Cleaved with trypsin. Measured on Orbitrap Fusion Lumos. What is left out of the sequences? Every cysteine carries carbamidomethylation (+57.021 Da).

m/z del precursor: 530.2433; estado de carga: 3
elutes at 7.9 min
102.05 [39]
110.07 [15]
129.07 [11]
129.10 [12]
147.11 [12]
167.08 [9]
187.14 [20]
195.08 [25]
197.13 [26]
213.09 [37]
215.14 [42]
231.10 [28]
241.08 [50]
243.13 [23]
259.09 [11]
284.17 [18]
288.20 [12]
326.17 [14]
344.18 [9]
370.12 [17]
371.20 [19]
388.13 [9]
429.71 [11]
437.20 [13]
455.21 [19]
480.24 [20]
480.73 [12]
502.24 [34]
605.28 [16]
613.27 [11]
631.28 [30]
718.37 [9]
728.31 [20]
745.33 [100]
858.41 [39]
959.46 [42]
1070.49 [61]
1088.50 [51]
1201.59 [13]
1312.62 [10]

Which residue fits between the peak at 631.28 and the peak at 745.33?
The observed gap, 114.05, agrees with the residue mass of asparagine (N), 114.04.

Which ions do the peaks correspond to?
745.33 -> y6 | 1070.49 -> y9-H2O | 1088.50 -> y9 | 241.08 -> b2-H2O | 959.46 -> y8 | 215.14 -> TL internal | 102.05 -> a1 | 858.41 -> y7 | 502.24 -> y4 | 631.28 -> y5 | 231.10 -> a2 | 197.13 -> TL-H2O internal | 243.13 -> EI internal | 728.31 -> y6-NH3 | 187.14 -> TL-CO internal | 480.24 -> y8++ | 371.20 -> y3 | 284.17 -> y2 | 370.12 -> b3-H2O | 110.07 -> immonium H | 326.17 -> IET-H2O internal | 1201.59 -> y10 | 147.11 -> y1 | 129.10 -> y1-H2O | 429.71 -> y7++ | 613.27 -> y5-H2O | 259.09 -> b2 | 1312.62 -> y11-H2O | 388.13 -> b3 | 344.18 -> IET internal

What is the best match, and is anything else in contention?
EEEIETLNEMSHK
Chance of being right: 0.99

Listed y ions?
y1, y2, y3, y4, y5, y6, y7, y8, y9 and y10.

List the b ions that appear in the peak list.
b2 and b3.

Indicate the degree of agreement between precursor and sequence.
By calculation the m/z is 530.2435, which means an error of -0.4 ppm.

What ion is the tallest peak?
You are looking at y6 at m/z 745.33, which corresponds to the last 6 residues (NEMSHK), charge 1+.